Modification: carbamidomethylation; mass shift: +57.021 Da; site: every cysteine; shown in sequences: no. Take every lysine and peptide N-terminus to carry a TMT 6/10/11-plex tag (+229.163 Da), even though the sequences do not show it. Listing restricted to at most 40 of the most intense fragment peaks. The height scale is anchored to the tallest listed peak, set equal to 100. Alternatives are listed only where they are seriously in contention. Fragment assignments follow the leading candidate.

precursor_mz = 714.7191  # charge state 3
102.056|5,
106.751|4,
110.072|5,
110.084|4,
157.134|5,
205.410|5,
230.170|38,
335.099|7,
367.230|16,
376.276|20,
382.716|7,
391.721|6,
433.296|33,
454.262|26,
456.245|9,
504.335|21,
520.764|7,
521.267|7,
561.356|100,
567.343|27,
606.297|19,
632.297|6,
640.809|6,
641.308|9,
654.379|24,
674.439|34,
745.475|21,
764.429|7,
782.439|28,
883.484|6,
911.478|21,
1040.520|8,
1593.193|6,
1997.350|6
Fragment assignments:
ion	m/z
y1 +K	376.276
y2 +G	433.296
y3 +A	504.335
y4 +G	561.356
y5 +I	674.439
y6 +A	745.475
b1 +H	367.230
b2 +S	454.262
b3 +L	567.343
b4 +S	654.379
b5 +Q	782.439
b5(2+)	391.721
b6 +E	911.478
b6(2+)	456.245
b7 +E	1040.520
b7(2+)	520.764
b9(2+) +NG	606.297
b5-H2O	764.429
b5-H2O(2+)	382.716
b10-H2O(2+)	640.809
a6	883.484
Imm-E	102.056
Imm-H	110.072
tag ion	230.170
b7(2+) M+1	521.267
Sequence: HSLSQEENGSVAIGAGK
Confidence: near certain
PTMs: only the fixed ones | Monoisotopic mass: 2141.1482 Da | Intensity explained: 90% | Bond coverage: 14 of 16 | Source protein: pancreatic elastase II (ela2l, Q7SZ51) | Location: 88-104 | Order taken from the database: N8-G9, S10-V11

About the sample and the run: Biological source: Danio rerio. Experimental condition: material: liver; time: 21 days exposure. The proteins had been digested by trypsin. Source instrument: Q Exactive.